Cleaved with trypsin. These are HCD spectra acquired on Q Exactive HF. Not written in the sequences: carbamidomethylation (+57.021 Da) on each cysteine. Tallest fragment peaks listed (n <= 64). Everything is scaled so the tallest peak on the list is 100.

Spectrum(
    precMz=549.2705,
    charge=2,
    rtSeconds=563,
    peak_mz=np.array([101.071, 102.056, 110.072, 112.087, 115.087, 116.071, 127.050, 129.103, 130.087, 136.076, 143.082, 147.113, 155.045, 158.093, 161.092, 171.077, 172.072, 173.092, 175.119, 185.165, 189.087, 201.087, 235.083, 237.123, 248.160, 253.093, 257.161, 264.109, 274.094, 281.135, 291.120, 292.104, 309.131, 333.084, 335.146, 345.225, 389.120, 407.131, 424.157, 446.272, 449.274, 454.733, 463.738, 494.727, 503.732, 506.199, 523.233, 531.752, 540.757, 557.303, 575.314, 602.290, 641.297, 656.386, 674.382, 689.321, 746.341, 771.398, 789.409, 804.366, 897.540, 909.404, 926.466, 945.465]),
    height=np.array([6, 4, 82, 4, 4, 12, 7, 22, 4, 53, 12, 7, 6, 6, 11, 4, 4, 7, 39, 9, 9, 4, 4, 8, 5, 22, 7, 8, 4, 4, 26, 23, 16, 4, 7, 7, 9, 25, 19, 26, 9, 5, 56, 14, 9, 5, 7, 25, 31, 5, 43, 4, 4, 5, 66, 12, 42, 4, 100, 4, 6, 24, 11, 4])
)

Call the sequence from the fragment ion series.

The precursor, m/z 549.2705 with charge state 2+, has neutral mass 1096.526 Da.

y ladder (C-terminus first), start = water + proton (19.018):
y1 175.119: +156.101 = R
y3 345.225: +170.106 = perhaps A + V, or G + L/I (order unknown)
y4 446.272: +101.047 = T
y5 575.314: +129.042 = E
y6 674.382: +99.068 = V
y7 789.409: +115.027 = D
y8 926.466: +137.057 = H
From the last y ion to the intact peptide (MH+): 171.07 = perhaps G + N (order unknown)

b ladder, read from the N-terminal end, beginning with a proton (1.007):
b2 172.072: +171.065 = perhaps G + N (order unknown)
b3 309.131: +137.059 = H
b4 424.157: +115.026 = D

Result: [171.065]HDVET[170.106]R, incomplete where a mass is shown.

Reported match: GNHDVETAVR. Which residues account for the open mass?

171.065: GN, 171.064 by calculation
170.106: AV, 170.106 by calculation
Total: 1096.526 Da calculated, 1096.526 Da from the precursor.

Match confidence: almost certain
What each peak is:
ion	m/z
E immonium	102.056
H immonium	110.072
R-NH3 immonium	112.087
b(2)-NH3	155.045
y(1)-NH3	158.093
b(2)	172.072
internal-TA	173.092
y(1)	175.119
internal-HD	253.093
y(2)-NH3	257.161
a(3)	281.135
b(3)-H2O	291.120
b(3)-NH3	292.104
b(3)	309.131
y(3)	345.225
b(4)-NH3	407.131
b(4)	424.157
y(4)	446.272
y(8)-H2O^2	454.733
y(8)^2	463.738
b(5)-NH3	506.199
prec-NH3^2	540.757
y(5)-H2O	557.303
y(5)	575.314
y(6)	674.382
y(7)-H2O	771.398
y(7)	789.409
y(8)	926.466